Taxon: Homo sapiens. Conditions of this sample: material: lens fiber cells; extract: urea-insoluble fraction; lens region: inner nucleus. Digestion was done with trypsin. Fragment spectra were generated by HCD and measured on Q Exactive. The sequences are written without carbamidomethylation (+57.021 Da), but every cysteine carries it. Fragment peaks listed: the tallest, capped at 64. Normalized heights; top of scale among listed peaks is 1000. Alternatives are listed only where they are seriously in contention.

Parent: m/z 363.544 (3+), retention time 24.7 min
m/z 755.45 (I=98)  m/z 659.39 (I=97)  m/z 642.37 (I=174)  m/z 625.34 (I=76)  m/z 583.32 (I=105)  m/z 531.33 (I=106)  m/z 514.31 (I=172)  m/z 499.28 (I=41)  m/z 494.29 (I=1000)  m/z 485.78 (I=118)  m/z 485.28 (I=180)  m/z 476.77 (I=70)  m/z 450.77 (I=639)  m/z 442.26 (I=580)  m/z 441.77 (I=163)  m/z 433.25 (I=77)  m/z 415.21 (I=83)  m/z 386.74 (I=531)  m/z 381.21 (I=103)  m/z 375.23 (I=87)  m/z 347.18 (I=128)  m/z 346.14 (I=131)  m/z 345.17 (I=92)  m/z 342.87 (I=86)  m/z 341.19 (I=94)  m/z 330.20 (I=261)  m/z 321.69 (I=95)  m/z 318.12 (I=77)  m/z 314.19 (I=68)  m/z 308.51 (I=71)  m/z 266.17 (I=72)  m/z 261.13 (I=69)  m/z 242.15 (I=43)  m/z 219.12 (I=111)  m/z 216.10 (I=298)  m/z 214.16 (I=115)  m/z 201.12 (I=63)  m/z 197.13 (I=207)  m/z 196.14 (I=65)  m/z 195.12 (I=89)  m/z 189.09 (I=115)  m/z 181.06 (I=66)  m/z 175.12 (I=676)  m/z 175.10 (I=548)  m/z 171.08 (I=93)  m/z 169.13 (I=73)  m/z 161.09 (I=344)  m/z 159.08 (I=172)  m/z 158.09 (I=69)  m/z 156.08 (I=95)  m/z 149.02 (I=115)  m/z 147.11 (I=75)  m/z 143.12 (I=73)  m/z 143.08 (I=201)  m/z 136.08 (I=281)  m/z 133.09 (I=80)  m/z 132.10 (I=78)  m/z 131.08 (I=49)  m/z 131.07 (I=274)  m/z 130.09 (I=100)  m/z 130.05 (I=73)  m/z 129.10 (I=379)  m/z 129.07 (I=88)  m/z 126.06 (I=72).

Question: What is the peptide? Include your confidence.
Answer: TSQIQSIRR
Match confidence: 99%

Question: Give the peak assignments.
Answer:
y1-17	158.09
a2	161.09
b2-18	171.08
y1	175.12
b2	189.09
int SI	201.12
int QI-28	214.16
int SQ	216.10
int QI	242.15
y4^2+	266.17
y2-17	314.19
y5-17^2+	321.69
y5^2+	330.20
y6^2+	386.74
y7-18^2+	441.77
y7-17^2+	442.26
y7^2+	450.77
y8-18^2+	485.28
y8-17^2+	485.78
y8^2+	494.29
y4-17	514.31
y4	531.33
y5-17	642.37
y5	659.39
y6-17	755.45